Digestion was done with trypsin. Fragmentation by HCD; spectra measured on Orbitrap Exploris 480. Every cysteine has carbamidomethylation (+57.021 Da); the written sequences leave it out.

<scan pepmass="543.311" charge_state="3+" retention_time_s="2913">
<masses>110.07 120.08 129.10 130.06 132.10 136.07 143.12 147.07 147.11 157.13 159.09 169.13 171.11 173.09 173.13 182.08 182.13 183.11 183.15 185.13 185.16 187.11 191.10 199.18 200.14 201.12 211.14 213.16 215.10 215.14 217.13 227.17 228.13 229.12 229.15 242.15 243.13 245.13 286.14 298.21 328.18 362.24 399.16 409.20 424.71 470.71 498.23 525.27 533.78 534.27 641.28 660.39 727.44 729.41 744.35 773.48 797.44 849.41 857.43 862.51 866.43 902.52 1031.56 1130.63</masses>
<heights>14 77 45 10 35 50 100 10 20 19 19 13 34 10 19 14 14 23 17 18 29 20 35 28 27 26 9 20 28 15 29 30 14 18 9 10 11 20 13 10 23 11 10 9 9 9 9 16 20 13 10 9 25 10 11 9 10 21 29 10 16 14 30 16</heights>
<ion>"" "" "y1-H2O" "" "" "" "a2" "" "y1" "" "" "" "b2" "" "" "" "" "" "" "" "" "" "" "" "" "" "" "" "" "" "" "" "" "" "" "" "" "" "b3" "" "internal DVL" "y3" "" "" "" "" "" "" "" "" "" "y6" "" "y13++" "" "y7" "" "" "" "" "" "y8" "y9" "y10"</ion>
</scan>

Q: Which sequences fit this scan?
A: AVDVLVEELQAVSKK, secure

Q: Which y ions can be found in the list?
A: y1, y3, y6, y7, y8, y9, y10 and y13.

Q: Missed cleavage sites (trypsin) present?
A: The missed-cleavage count is 1, with no cut after K14.

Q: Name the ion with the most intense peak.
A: Ion a2 is the peak at m/z 143.12: the first 2 residues (AV), charge 1+, minus CO.